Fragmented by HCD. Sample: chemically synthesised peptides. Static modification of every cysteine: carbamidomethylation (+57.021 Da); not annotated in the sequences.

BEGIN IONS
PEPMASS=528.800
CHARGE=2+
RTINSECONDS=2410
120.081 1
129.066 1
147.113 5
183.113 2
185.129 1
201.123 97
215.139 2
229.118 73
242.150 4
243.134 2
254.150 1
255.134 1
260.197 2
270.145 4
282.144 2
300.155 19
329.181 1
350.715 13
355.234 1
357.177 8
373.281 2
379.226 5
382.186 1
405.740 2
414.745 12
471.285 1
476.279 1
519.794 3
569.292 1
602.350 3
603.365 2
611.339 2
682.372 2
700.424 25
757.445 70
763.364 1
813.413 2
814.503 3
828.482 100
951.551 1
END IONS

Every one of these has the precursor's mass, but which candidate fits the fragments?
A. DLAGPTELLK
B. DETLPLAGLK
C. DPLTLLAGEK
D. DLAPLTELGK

It's A: DLAGPTELLK.

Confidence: 99%
Peak identities:
147.113  y1
260.197  y2
373.281  y3
603.365  y5
700.424  y6
350.715  y6++
757.445  y7
379.226  y7++
828.482  y8
414.745  y8++
471.285  y9++
229.118  b2
300.155  b3
357.177  b4
405.740  y8-H2O++
282.144  b3-H2O
201.123  a2
329.181  a4
519.794  prec-H2O++
129.066  int. AG
185.129  int. LA
215.139  int. EL-CO
242.150  int. LAG
243.134  int. EL